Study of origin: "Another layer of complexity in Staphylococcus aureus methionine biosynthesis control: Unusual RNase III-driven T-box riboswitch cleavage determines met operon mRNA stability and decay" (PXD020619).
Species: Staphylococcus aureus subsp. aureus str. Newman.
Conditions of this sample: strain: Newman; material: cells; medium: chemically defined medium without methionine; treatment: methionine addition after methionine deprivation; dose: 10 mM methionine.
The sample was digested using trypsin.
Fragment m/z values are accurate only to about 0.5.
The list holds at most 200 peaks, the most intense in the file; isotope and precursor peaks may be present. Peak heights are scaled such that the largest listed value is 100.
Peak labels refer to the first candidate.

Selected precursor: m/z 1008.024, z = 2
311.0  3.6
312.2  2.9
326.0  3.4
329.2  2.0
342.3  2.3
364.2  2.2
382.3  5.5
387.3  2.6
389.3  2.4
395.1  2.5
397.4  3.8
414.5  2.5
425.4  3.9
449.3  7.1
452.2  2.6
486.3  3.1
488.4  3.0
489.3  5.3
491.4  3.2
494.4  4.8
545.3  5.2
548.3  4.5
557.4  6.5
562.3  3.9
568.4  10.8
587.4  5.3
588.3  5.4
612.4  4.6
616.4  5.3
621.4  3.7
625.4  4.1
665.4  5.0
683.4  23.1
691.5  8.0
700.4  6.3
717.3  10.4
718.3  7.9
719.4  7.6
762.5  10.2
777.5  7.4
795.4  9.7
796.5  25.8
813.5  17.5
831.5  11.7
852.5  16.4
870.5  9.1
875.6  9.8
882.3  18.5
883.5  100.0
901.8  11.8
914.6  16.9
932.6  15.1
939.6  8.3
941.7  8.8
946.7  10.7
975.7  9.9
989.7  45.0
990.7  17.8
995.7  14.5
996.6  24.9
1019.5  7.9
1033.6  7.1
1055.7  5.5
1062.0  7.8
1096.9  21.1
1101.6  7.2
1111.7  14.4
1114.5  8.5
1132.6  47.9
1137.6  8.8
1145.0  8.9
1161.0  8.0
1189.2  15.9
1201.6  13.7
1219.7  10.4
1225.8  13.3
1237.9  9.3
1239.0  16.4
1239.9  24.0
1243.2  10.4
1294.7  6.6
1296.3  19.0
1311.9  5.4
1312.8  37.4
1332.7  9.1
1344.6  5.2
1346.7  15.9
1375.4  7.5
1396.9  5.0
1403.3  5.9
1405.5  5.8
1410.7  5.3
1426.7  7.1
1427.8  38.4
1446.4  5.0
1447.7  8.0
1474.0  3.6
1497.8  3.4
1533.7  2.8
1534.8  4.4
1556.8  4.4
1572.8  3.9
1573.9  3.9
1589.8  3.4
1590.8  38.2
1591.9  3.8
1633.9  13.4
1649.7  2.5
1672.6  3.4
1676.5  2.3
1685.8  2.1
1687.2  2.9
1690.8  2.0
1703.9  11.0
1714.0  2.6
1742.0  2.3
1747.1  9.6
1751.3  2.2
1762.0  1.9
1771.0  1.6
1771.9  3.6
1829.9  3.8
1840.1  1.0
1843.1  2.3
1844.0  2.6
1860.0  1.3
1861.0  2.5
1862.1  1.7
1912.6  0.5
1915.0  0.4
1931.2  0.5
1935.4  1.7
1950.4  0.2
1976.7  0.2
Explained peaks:
y3 382.3
y5 568.4
y6 683.4
y7 796.5
y8 883.5
y9 996.6
y10 1111.7
y11 1225.8
y12 1312.8
y13 1427.8
y14 1590.8
y15 1703.9
y15^2+ 852.5
b4 425.4
b5 588.3
b9 1019.5
b10 1132.6
b11 1219.7
b12 1332.7
b13 1447.7
b15 1633.9
b16 1747.1
b17 1861.0
y3-H2O 364.2
y4-NH3 494.4
y6-H2O 665.4
y12-H2O 1294.7
y13-NH3 1410.7
y14-H2O 1572.8
b11-H2O 1201.6
b17-H2O 1843.1
a4 397.4
a7 762.5
y14-H2O iso1 1573.9
y14 iso1 1591.9
b17 iso1 1862.1
Sequence: LVVLYDSNDISLDGELNK[+8.0142]
Confidence in the match: 99%
Mods: a heavy SILAC label on K18; Molecular formula: C82[13C]6H143N19[15N]2O32; Monoisotopic mass: 2014.0350 Da; Intensity explained: 45%; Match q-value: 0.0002; Observed mass: 2014.033 Da; Stretches of unproven order: L1-V3, G14-E15